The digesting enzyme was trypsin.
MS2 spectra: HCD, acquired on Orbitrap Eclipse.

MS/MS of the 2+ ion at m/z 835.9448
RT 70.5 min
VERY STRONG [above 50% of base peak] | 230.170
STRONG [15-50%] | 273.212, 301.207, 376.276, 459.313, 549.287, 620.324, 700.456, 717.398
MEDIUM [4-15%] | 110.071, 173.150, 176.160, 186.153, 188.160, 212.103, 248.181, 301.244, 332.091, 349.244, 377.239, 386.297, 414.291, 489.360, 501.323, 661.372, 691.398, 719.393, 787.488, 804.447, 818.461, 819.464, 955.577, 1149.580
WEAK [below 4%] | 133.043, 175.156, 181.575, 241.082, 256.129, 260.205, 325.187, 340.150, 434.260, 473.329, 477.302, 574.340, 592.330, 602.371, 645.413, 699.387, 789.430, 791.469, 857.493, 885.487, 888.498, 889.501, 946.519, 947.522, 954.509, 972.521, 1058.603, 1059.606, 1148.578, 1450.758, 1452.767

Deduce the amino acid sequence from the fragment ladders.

The precursor at m/z 835.9448 with charge 2+ has a neutral mass of 1669.875 Da.

b ions in order from the N-terminus, measured from a proton (1.007):
b1 377.239: +376.232 = F with the terminal +229.16
b2 434.260: +57.021 = G
b3 549.287: +115.027 = D
b4 620.324: +71.037 = A
b5 719.393: +99.069 = V
b6 818.461: +99.068 = V
b7 946.519: +128.058 = Q
b9 1148.578: +202.059 = a gap that fits A + M, or D + S (order open)
Subtracting water and the last b ion from MH+: 504.29 = a gap that fits K(+229.16) + M(+15.99) (order open)

These singly charged ions give only part of the sequence: (+229.16)-FGDAVVQ[gap 202.059][gap 504.29].

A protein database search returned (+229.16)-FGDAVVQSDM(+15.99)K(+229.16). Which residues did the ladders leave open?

202.059: SD, 202.059 by calculation
504.29: M(+15.99)K(+229.16), 504.293 by calculation
Peptide mass: 1669.875 Da (calculated).

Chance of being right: 99%
Peak assignments: 230.170 -> cleaved tag; 349.244 -> a1; 376.276 -> y1; 377.239 -> b1; 434.260 -> b2; 459.313 -> y2-CH4SO; 549.287 -> b3; 574.340 -> y3-CH4SO; 592.330 -> a4; 620.324 -> b4; 661.372 -> y4-CH4SO; 691.398 -> a5; 719.393 -> b5; 789.430 -> y5-CH4SO; 818.461 -> b6; 888.498 -> y6-CH4SO; 889.501 -> y6-CH4SO M+1; 946.519 -> b7; 1058.603 -> y8-CH4SO; 1148.578 -> b9
Likely also present: (+229.16)-ALSTDPASPNLK(+229.16) [z=2] - 414.291 -> b2; 489.360 -> y2; 501.323 -> b3; 602.371 -> b4; 700.456 -> y4; 717.398 -> b5; 787.488 -> y5; 885.487 -> b7; 955.577 -> y7; 972.521 -> b8